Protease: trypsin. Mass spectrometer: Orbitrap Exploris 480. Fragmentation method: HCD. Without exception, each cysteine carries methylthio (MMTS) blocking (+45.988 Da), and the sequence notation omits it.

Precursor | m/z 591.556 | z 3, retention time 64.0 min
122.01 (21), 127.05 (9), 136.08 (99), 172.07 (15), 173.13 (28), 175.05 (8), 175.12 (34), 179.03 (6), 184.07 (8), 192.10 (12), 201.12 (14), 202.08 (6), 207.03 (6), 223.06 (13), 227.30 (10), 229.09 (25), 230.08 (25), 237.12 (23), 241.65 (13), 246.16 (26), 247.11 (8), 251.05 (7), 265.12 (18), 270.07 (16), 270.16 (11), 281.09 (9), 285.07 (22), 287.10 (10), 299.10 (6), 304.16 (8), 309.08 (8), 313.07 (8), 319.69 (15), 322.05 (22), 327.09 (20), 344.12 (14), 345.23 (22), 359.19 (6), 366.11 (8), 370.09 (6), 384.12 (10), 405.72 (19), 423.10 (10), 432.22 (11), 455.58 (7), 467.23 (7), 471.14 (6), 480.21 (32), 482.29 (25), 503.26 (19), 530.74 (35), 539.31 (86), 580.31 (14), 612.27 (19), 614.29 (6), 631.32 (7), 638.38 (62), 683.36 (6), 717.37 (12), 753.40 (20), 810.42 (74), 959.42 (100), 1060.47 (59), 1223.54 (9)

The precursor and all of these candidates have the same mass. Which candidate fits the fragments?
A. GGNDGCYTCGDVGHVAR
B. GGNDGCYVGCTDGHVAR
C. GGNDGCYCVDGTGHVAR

Option A. Ion matches (b and y): 20 for A, 13 for B and 13 for C.

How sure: high, 99%
Peak annotations: {"136.08": "imm(Y)", "172.07": "internal GN", "175.12": "y1+", "179.03": "internal GC-CO", "202.08": "internal ND-CO", "207.03": "internal GC", "223.06": "internal TC-CO", "229.09": "b3+", "230.08": "internal ND", "237.12": "internal YT-CO", "241.65": "y4++", "246.16": "y2+", "247.11": "internal YT-H2O", "251.05": "internal TC", "265.12": "internal YT", "270.16": "y5++", "285.07": "internal CY-CO", "287.10": "internal GND", "313.07": "internal CY", "319.69": "y6++", "322.05": "internal DGC", "327.09": "b4-NH3+", "344.12": "b4+", "345.23": "y3+", "370.09": "internal GCY", "384.12": "b5-NH3+", "405.72": "y8++", "423.10": "internal TCGD", "471.14": "internal GCYT", "480.21": "y9++", "482.29": "y4+", "530.74": "y10++", "539.31": "y5+", "612.27": "y11++", "638.38": "y6+", "753.40": "y7+", "810.42": "y8+", "959.42": "y9+", "1060.47": "y10+", "1223.54": "y11+"}